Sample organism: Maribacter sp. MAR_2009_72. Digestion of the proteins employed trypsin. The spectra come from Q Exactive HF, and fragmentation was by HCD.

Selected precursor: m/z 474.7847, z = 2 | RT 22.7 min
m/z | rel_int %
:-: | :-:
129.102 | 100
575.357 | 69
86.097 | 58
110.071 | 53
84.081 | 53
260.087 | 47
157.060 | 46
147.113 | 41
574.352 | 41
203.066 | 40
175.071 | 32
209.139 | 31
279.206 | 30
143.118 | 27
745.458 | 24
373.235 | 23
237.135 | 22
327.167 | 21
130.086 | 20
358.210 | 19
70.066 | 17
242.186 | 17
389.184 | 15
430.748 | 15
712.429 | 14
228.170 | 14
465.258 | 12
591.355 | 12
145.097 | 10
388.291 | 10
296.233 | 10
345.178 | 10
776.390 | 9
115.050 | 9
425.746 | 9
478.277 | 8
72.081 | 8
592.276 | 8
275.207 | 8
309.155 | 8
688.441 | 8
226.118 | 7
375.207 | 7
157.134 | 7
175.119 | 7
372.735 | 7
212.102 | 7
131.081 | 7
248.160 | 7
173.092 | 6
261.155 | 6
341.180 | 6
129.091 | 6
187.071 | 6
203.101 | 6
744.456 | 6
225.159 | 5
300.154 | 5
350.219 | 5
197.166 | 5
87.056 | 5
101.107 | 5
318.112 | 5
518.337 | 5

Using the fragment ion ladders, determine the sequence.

In neutral form, the 2+ precursor at m/z 474.7847 has a mass of 947.555 Da.

From the C-terminus, the y series, with water plus one proton (19.018) as its origin:
y1 147.113: +128.095 = K
y2 261.155: +114.042 = N
y3 358.210: +97.055 = P
y? 712.429: +354.219 = an open gap
From the end of the y ladder to the whole peptide (MH+): 236.13 = possibly H + V

Starting from a proton (1.007), the b series reads from the N-terminus:
b2 237.135: +236.128 = possibly H + V
b3 350.219: +113.084 = L/I
b4 478.277: +128.058 = Q
b5 591.355: +113.078 = L/I
What is left from the last b ion to MH+ less water: 339.20 = an open gap

So far the sequence reads (236.128 Da)LQLPNK, with masses in place of the unread parts. Each L may be isoleucine.

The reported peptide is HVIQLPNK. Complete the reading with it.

HV weighs 236.127, for the gap of 236.128.
Total: 947.555 Da calculated, 947.555 Da from the precursor.

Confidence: near certain, 99%
Ions assigned: 70.066 = imm. P | 72.081 = imm. V | 84.081 = imm. K-NH3 | 86.097 = imm. L/I | 87.056 = imm. N | 101.107 = imm. K | 110.071 = imm. H | 129.102 = y1-H2O | 130.086 = y1-NH3 | 147.113 = y1 | 209.139 = a2 | 237.135 = b2 | 261.155 = y2 | 341.180 = y3-NH3 | 350.219 = b3 | 358.210 = y3 | 478.277 = b4 | 591.355 = b5 | 712.429 = y6